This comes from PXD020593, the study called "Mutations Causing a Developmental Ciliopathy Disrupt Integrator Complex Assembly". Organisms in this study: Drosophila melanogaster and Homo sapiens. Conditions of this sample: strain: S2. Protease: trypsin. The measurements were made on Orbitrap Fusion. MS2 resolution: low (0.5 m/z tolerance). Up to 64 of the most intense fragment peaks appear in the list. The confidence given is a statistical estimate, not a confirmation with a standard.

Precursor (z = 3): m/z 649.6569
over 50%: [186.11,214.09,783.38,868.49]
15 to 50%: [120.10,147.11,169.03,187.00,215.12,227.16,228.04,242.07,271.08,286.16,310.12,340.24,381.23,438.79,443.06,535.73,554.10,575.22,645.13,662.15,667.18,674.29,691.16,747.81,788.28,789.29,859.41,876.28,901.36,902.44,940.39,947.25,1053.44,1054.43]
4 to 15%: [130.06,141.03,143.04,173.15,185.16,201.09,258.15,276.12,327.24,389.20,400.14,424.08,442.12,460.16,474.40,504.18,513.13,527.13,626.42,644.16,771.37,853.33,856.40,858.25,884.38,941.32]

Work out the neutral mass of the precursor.
1945.949 Da, obtained as 3 × (m/z − 1.00728).

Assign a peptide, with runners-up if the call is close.
  QMAEMAVDAVLNVADIEK (secure)

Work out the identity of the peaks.
- y7, 788.28
- y8, 901.36
- y5, 575.22
- b6, 662.15
- y7 13C, 789.29
- y8 13C, 902.44
- b6-NH3, 645.13
- y1, 147.11
- b8, 876.28
- b9, 947.25
- y6, 674.29
- b4-NH3, 443.06
- b4, 460.16
- y2, 276.12
- y4, 504.18
- y8-NH3, 884.38
- b6-H2O, 644.16
- y3, 389.20
- b4-H2O, 442.12
- b8-H2O, 858.25